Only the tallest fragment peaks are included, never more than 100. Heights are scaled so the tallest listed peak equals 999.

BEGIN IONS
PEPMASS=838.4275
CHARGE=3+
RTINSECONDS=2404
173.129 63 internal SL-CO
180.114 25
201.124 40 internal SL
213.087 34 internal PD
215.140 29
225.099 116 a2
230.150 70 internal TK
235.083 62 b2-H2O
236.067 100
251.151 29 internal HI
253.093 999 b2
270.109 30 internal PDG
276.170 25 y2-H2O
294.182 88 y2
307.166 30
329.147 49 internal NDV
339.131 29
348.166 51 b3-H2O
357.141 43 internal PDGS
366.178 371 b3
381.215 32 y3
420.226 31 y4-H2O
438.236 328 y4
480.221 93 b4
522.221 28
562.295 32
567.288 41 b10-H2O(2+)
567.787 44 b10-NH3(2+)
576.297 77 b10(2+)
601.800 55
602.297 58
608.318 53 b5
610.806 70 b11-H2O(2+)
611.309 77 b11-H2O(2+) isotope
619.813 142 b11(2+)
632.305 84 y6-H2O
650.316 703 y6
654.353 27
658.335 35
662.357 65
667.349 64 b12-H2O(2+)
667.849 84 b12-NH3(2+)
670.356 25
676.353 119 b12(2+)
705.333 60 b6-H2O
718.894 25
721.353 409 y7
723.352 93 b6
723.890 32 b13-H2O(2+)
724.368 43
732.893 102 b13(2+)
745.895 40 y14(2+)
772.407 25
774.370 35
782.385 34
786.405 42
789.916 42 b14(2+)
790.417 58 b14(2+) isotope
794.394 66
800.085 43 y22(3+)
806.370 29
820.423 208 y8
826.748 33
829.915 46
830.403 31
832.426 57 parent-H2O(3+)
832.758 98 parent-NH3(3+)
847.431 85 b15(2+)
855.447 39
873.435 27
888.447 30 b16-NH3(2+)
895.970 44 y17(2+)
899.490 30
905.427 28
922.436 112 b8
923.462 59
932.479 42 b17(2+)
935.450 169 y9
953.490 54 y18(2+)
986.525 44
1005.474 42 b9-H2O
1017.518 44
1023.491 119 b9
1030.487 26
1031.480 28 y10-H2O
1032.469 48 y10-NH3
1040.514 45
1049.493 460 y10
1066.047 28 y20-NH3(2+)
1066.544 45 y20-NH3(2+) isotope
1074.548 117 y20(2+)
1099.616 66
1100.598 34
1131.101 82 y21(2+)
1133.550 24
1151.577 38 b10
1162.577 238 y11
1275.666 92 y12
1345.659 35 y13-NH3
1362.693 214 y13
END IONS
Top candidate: DHINKDAQTKSLINDVAPDGSFK
Match confidence: 99%
Mods: none | Formula: C108H173N31O38 | Calculated monoisotopic mass: 2512.2558 Da | Share of listed intensity explained: 84% | Backbone bonds with an ion: 19 of 22 | Protein: Uncharacterized protein (HERILL_LOCUS5475, A0A7R8YSD0) | Organism: Hermetia illucens | Precursor neutral mass: 2512.261 Da | Stretches of unproven order: A7-Q8, P18-D19, F22-K23

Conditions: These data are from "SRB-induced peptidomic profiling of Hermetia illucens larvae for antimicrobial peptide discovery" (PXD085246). Sample organism: Hermetia illucens. The sample: material: whole larvae; time: fifth-instar larvae, 24 h after challenge; treatment: untreated control; extract: 8 M urea lysate, ultrafiltration filtrate (peptides). Digestion protocol: none (no protease). Fragmentation: HCD; instrument: Q Exactive HF-X.